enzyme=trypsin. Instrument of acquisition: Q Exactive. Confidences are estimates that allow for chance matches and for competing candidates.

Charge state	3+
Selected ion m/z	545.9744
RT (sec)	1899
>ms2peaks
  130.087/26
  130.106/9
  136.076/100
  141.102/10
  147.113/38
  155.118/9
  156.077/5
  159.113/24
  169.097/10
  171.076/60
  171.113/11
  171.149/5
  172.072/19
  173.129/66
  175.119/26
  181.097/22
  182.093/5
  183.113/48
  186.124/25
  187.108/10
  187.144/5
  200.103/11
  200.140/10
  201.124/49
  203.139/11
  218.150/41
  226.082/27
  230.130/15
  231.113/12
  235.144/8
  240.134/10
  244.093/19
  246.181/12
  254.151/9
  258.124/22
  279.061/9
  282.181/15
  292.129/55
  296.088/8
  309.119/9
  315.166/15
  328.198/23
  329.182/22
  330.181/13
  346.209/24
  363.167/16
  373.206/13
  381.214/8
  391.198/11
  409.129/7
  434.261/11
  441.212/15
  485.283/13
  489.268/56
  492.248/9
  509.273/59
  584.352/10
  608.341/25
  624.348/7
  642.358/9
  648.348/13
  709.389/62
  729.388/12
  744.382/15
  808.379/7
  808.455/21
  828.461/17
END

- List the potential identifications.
  GKGQGTLSVVTVYQAK
Certainty: high, 99%

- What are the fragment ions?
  [(130.087, "y1-NH3"), (136.076, "immonium Y"), (147.113, "y1"), (159.113, "SV-CO internal"), (169.097, "b2-NH3"), (186.124, "b2"), (187.108, "SV internal"), (200.103, "QA internal"), (200.140, "y2-H2O"), (201.124, "y2-NH3"), (218.150, "y2"), (292.129, "YQ internal"), (328.198, "y3-H2O"), (329.182, "y3-NH3"), (346.209, "y3"), (363.167, "YQA internal"), (391.198, "VYQ internal"), (489.268, "y9-NH3^2"), (492.248, "y4-NH3"), (509.273, "y4"), (608.341, "y5"), (624.348, "b7-H2O"), (642.358, "b7"), (709.389, "y6"), (729.388, "b8"), (808.455, "y7"), (828.461, "b9")]